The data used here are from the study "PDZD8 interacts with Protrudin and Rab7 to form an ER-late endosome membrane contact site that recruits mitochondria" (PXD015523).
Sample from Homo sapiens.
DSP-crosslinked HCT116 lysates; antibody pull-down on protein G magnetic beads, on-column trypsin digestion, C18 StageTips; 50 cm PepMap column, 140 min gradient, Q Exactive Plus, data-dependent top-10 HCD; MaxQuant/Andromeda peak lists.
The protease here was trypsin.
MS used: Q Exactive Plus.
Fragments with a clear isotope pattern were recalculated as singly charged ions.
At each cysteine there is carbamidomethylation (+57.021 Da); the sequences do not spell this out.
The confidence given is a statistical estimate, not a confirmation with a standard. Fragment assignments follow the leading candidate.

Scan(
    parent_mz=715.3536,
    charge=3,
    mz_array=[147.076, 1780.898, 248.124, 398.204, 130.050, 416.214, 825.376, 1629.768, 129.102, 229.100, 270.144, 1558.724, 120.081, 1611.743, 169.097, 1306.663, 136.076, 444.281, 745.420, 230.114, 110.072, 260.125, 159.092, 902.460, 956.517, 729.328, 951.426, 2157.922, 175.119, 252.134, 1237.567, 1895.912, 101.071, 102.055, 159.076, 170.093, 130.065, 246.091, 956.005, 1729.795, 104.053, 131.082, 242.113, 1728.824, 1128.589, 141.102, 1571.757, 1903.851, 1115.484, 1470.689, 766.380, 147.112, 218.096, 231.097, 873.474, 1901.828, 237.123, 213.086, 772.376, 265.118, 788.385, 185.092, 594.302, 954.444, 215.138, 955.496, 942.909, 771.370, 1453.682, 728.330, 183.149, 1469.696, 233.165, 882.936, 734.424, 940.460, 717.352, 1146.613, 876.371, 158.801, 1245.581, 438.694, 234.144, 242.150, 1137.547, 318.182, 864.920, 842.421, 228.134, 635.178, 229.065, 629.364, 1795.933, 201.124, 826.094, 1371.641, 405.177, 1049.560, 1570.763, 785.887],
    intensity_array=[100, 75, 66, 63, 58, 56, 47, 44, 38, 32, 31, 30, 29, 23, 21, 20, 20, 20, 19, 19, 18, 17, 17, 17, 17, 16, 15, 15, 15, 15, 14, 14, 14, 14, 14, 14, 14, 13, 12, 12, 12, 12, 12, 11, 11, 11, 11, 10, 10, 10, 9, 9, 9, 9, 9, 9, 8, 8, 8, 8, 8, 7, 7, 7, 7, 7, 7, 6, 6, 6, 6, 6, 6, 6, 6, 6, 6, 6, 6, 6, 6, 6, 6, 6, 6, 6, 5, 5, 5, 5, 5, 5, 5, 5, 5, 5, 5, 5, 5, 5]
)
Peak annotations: 147.076 [y1 +Q] | 248.124 [y2 +T] | 416.214 [y4 +PA] | 159.076 [b2 +SA] | 260.125 [b3 +T] | 1558.724 [b13] | 1629.768 [b14 +A] | 1728.824 [b15 +V] | 864.920 [b15++] | 130.050 [y1-NH3] | 230.114 [y2-H2O] | 231.097 [y2-NH3] | 398.204 [y4-H2O] | 242.113 [b3-H2O] | 405.177 [b4-H2O] | 940.460 [b17-NH3++] | 131.082 [a2] | 252.134 [internal-PAT-H2O] | 270.144 [internal-PAT] | 101.071 [imm(Q)] | 102.055 [imm(E)] | 110.072 [imm(H)] | 136.076 [imm(Y)]
Candidate: SATYCEQLLQHVQAVPATQ (very likely, 90%)
Molecular formula: C92H146N26O31S | Monoisotopic mass: 2143.0368 Da | Mass error: +1.0 ppm | Explained intensity: 41% | Order not fixed by the main ion series: S1-A2, Y4-Q13, P16-A17